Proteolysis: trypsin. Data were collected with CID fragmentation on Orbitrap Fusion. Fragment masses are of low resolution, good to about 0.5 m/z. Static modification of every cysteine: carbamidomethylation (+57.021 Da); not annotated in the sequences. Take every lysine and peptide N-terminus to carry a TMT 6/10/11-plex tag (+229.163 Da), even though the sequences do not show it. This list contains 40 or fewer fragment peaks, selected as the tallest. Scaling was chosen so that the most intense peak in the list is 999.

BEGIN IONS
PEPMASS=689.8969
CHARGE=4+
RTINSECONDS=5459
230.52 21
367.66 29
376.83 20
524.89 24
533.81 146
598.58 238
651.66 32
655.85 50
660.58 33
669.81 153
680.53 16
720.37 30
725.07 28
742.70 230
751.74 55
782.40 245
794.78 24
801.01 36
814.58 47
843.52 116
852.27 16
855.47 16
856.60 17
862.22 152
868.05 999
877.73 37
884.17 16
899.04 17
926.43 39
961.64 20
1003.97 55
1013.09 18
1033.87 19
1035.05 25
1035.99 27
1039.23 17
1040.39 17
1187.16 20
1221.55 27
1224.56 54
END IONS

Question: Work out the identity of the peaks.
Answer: y11^3 (669.81), y8^2 (720.37), b10^2 (782.40), b7 (961.64)

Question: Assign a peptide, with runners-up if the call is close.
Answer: STDFAPIKEDFGQEKK
ID confidence: 99%

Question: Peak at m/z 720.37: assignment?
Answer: The ion observed at m/z 720.37 is y8^2. It represents the last 8 residues (EDFGQEKK), charge 2+.

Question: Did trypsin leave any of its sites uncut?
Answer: 2: after K8 and K15.

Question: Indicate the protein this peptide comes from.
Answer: Microtubule-associated protein 1B (MAP1B, P46821), residues 1462 to 1477.